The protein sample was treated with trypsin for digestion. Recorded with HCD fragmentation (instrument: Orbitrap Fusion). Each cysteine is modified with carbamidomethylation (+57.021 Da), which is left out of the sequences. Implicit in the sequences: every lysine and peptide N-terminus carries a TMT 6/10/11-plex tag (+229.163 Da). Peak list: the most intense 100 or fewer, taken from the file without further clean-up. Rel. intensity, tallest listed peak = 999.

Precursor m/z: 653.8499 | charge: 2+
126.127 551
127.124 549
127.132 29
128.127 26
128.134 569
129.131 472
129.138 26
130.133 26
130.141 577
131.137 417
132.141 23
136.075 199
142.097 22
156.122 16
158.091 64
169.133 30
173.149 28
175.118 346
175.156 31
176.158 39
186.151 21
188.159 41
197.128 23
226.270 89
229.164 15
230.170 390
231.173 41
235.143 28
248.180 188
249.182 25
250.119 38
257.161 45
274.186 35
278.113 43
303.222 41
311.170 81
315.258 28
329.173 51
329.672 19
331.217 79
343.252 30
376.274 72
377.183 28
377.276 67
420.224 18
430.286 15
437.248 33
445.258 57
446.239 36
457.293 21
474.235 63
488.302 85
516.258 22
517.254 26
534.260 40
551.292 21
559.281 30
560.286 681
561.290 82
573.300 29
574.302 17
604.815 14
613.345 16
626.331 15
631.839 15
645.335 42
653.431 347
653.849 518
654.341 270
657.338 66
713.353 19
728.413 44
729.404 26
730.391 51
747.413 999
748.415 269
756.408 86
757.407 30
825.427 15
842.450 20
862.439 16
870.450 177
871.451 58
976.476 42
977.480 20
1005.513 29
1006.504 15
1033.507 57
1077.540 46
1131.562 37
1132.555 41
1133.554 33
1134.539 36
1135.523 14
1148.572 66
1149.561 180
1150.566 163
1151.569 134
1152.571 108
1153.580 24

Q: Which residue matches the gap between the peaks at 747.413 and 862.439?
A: Gap of 115.026 observed, consistent with residue mass 115.027 for aspartate (D).

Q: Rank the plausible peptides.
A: TNDPVNYVR (confident)

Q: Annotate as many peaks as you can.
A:
126.127: reporter ion
127.124: reporter ion
127.132: reporter ion
128.127: reporter ion
128.134: reporter ion
129.131: reporter ion
129.138: reporter ion
130.133: reporter ion
130.141: reporter ion
131.137: reporter ion
132.141: reporter ion 13C
136.075: imm(Y)
158.091: y_1-17
169.133: int(PV-28)
175.118: y_1
197.128: int(PV)
230.170: intact tag
231.173: intact tag 13C
250.119: int(NY-28)
257.161: y_2-17
274.186: y_2
278.113: int(NY)
303.222: a_1
311.170: int(PVN)
331.217: b_1
377.183: int(VNY)
420.224: y_3-17
437.248: y_3
445.258: b_2
474.235: int(PVNY)
534.260: y_4-17
551.292: y_4
560.286: b_3
561.290: b_3 13C
573.300: int(PVNYV)
574.302: int(PVNYV) 13C
645.335: p-17(2+)
653.849: p(2+)
657.338: b_4
728.413: a_5
730.391: y_6-17
747.413: y_6
748.415: y_6 13C
756.408: b_5
757.407: b_5 13C
842.450: a_6
862.439: y_7
870.450: b_6
871.451: b_6 13C
976.476: y_8
977.480: y_8 13C
1005.513: a_7
1033.507: b_7

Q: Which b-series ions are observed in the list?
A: b1, b2, b3, b4, b5, b6 and b7.

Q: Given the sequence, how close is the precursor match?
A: m/z calculated: 653.8513. Resulting error: -2.1 ppm.